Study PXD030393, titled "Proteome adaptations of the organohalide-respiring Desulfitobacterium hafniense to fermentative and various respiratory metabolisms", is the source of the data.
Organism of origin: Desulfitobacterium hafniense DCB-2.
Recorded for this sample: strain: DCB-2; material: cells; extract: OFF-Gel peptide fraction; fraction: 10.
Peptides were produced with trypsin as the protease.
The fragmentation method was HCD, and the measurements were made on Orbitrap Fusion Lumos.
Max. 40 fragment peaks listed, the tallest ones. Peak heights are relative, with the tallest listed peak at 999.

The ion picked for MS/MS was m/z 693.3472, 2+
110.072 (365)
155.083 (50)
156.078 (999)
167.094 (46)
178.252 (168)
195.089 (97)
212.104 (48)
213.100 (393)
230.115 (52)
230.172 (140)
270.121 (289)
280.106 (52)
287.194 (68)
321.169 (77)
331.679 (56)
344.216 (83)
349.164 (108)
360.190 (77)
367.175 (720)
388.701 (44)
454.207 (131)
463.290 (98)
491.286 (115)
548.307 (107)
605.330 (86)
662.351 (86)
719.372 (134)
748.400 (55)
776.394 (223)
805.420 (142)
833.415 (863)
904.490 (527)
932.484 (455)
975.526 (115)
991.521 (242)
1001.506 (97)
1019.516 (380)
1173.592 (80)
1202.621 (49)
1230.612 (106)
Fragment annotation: imm(H) = 110.072 | int. PG = 155.083 | y1 = 156.078 | y2-18 = 195.089 | int. PGG = 212.104 | y2 = 213.100 | tag ion = 230.172 | y3 = 270.121 | b1 = 287.194 | b2 = 344.216 | y4-18 = 349.164 | y4 = 367.175 | y5 = 454.207 | a3 = 463.290 | b3 = 491.286 | b4 = 548.307 | b5 = 605.330 | b6 = 662.351 | b7 = 719.372 | a8 = 748.400 | b8 = 776.394 | a9 = 805.420 | b9 = 833.415 | a10 = 904.490 | b10 = 932.484 | a11 = 991.521 | b11-18 = 1001.506 | b11 = 1019.516 | b13 = 1173.592 | a14 = 1202.621 | b14 = 1230.612
Peptide candidates:
- [TMT6plex]-GGFGGGGGGVSPGGH (confidence 0.99)
Modified residues: a TMT 6/10/11-plex tag on the N-terminus; Calculated monoisotopic mass: 1384.6687 Da; Explained intensity: 91%; Protein match: TPM domain-containing protein (Dhaf_3077, B8G039); Residues: 273-287; Neutral mass: 1384.680 Da; Residues the ladder does not order: none